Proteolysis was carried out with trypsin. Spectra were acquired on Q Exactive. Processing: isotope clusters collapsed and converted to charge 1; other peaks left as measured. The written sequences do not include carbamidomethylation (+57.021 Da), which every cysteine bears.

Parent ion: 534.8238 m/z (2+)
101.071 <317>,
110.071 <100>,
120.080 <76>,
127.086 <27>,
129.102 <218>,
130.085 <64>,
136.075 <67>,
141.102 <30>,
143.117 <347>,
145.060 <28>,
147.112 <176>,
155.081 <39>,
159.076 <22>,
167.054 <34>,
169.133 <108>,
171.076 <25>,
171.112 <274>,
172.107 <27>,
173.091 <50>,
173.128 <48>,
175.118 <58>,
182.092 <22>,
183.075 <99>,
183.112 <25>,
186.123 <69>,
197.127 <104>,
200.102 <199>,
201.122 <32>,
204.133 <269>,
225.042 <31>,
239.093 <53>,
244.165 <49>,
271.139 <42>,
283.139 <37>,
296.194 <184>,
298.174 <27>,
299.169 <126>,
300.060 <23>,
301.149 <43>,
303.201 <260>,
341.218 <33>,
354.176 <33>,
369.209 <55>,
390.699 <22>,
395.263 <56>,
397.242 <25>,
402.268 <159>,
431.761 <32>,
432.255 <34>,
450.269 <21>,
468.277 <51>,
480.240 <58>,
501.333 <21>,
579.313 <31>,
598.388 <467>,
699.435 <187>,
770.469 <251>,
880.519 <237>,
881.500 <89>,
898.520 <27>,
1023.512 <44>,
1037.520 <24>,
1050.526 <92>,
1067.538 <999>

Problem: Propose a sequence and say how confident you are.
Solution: VAQATPVVVGK (confidence 99%)

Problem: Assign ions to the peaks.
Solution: 147.112 (y1) | 204.133 (y2) | 303.201 (y3) | 402.268 (y4) | 501.333 (y5) | 598.388 (y6) | 699.435 (y7) | 770.469 (y8) | 171.112 (b2) | 299.169 (b3) | 129.102 (y1-H2O) | 130.085 (y1-NH3) | 186.123 (y2-H2O) | 341.218 (y7-H2O++) | 880.519 (y9-H2O) | 881.500 (y9-NH3) | 143.117 (a2) | 155.081 (AT-H2O internal) | 169.133 (PV-CO internal) | 172.107 (AQ-CO internal) | 173.091 (AT internal) | 197.127 (PV internal) | 200.102 (AQ internal) | 271.139 (AQA internal) | 283.139 (QAT-H2O internal) | 296.194 (PVV internal) | 298.174 (TPV internal) | 301.149 (QAT internal) | 369.209 (ATPV internal) | 395.263 (PVVV internal) | 397.242 (TPVV internal) | 101.071 (imm(Q))

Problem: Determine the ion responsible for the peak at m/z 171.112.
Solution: m/z 171.112 is identified as b2, representing the first 2 residues (VA), charge 1+.

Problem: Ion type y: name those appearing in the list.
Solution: y1, y2, y3, y4, y5, y6, y7 and y8.